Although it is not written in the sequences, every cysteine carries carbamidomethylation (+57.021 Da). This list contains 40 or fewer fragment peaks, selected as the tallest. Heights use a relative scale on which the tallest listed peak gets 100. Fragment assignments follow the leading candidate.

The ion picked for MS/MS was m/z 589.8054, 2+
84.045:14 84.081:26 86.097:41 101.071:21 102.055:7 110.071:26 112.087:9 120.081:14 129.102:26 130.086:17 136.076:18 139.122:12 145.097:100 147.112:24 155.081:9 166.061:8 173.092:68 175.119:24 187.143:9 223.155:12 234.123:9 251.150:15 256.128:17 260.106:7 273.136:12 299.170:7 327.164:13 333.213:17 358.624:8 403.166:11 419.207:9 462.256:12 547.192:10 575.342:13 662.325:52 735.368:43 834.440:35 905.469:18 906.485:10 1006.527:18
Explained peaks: 84.045 (immonium E-H2O); 84.081 (immonium K-NH3); 86.097 (immonium L/I); 102.055 (immonium E); 129.102 (y1-H2O); 130.086 (y1-NH3); 145.097 (a2); 147.112 (y1); 155.081 (b2-H2O); 173.092 (b2); 256.128 (b3-H2O); 260.106 (internal-VC); 327.164 (b4-H2O); 333.213 (y3); 403.166 (internal-CLE); 462.256 (y4); 575.342 (y5); 735.368 (y6); 834.440 (y7); 905.469 (y8); 1006.527 (y9)
Best candidate: TATAVCLESVK
Confidence: 0.99
Modifications: only the fixed ones
Theoretical neutral mass: 1177.6013 Da
Error: -4.3 ppm
Intensity explained: 65%
Protein: 60S ribosomal protein L7a (PF3D7_1424400, Q8ILL2)
Taxon: Plasmodium falciparum
Measured neutral mass: 1177.596 Da
Residues whose order the peaks leave open: T1-A2, S9-V10

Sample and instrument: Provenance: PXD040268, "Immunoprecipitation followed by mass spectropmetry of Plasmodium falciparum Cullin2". The sample under study is from Plasmodium falciparum 3D7. Sample conditions: material: asexual blood-stage parasites (saponin-isolated); genotype: PfCullin-2-cDDHA knock-in (HA-tagged); treatment: bait PfCullin-2-HA; extract: anti-HA immunoprecipitate. The digesting enzyme was trypsin. Spectra were acquired by HCD fragmentation; the instrument was Q Exactive HF.